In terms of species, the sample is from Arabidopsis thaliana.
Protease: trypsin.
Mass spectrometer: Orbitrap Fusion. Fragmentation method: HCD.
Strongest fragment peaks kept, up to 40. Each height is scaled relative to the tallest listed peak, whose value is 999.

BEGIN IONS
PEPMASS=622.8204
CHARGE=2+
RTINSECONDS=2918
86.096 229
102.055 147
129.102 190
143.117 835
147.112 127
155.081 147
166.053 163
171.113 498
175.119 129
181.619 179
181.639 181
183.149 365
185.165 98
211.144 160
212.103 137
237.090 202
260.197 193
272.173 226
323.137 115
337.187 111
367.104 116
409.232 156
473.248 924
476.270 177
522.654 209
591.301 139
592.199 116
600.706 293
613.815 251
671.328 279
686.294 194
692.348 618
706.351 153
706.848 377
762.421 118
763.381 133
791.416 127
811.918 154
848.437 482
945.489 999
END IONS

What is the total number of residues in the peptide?
Its length is 12 residues.

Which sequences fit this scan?
GLEPGVTDSEIK
P(correct): 0.99

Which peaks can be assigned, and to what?
945.489 y9 | 473.248 y9(2+) | 143.117 a2 | 692.348 y6 | 171.113 b2 | 848.437 y8 | 613.815 prec-H2O(2+) | 86.096 Imm-L/I | 260.197 y2 | 129.102 y1-H2O | 476.270 y4 | 102.055 Imm-E | 155.081 int. PG | 591.301 y5 | 791.416 y7 | 147.112 y1

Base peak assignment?
m/z 945.489 represents y9, namely the last 9 residues (PGVTDSEIK), charge 1+.